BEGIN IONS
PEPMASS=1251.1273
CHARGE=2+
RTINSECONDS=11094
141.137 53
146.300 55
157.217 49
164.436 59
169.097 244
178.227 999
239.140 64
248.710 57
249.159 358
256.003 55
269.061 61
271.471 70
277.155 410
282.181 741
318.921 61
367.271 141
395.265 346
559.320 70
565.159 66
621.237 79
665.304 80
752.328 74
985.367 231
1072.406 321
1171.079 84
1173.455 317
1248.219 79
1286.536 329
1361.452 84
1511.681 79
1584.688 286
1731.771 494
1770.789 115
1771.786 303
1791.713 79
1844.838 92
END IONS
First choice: IYVPALIFGQLLTSSNYDDDEK
Est. probability: 0.90
Molecular formula: C114H173N25O38; Calculated monoisotopic mass: 2500.2373 Da; Backbone bonds with an ion: 9 of 21; Source protein: DNA topoisomerase 2-alpha (Top2a, Q01320); Neutral mass: 2500.240 Da; Residues whose order the peaks leave open: I1-Y2, V3-L6, G9-L11, S15-Y17, D18-K22
Fragment annotation: 621.237: y5, 985.367: y8, 1072.406: y9, 1173.455: y10, 1286.536: y11, 1584.688: y14, 1731.771: y15, 1844.838: y16, 277.155: b2, 249.159: a2, 169.097: int PA, 282.181: int PAL, 395.265: int PALI

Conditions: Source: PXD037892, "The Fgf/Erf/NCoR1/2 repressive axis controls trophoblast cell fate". The sample derives from Mus musculus. Recorded for this sample: strain: TSGFP trophoblast stem cell line; material: trophoblast stem cells; genotype: Tbl1x-3xFlag overexpression; treatment: PD0325901; dose: 3 µM; extract: anti-FLAG co-immunoprecipitation of nuclear extract, on-bead digest; method: Orbitrap Fusion Lumos. Digestion of the proteins employed trypsin. Fragmentation: HCD.